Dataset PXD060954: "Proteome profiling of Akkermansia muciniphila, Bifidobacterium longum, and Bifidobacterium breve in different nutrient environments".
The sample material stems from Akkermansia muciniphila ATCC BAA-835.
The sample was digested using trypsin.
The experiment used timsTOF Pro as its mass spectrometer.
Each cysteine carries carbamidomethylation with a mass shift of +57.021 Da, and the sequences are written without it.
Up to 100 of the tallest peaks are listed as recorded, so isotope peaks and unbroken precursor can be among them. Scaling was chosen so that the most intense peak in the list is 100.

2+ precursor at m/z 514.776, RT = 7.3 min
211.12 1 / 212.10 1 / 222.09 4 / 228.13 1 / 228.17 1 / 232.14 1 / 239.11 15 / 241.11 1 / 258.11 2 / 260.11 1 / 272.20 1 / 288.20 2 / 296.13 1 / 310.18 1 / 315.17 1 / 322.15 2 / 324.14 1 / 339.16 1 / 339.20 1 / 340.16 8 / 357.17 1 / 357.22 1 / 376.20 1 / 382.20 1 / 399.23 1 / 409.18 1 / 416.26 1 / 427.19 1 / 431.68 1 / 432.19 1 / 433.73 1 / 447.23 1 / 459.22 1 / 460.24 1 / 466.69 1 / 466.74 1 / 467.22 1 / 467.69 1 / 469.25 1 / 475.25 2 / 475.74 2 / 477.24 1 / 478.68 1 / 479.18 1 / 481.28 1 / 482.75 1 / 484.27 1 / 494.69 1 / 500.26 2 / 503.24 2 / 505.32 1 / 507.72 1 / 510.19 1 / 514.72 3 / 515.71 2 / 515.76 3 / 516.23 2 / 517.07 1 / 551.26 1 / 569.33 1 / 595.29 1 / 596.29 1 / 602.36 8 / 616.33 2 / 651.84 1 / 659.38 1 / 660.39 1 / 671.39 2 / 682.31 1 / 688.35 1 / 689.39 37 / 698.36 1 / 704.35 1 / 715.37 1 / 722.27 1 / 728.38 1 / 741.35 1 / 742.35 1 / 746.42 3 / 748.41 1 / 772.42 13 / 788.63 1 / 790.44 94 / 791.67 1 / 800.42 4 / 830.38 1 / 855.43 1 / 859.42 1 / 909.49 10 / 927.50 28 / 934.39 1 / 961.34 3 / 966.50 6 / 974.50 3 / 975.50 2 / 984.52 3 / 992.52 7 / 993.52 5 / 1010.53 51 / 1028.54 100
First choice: THTSSVQIR
How sure: 0.99
Modified residues: none; Calculated mass: 1027.5411 Da; Explained intensity: 68%; Backbone bonds with an ion: 6 of 8; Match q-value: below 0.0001; Protein: Phenylalanine--tRNA ligase alpha subunit (pheS, B2UP39); Position in protein: 167-175; Organism: Akkermansia muciniphila; Measured neutral mass: 1027.537 Da; Order taken from the database: S5-V6, I8-R9
Peak identities: 211.12: a2+, 239.11: b2+, 288.20: y2+, 315.17: internal SVQ, 322.15: b3-H2O+, 340.16: b3+, 399.23: y3-NH3+, 409.18: b4-H2O+, 416.26: y3+, 427.19: b4+, 595.29: b6-H2O+, 602.36: y5+, 671.39: y6-H2O+, 689.39: y6+, 741.35: b7+, 742.35: b7+ M+1, 772.42: y7-H2O+, 790.44: y7+, 909.49: y8-H2O+, 927.50: y8+, 1028.54: parent+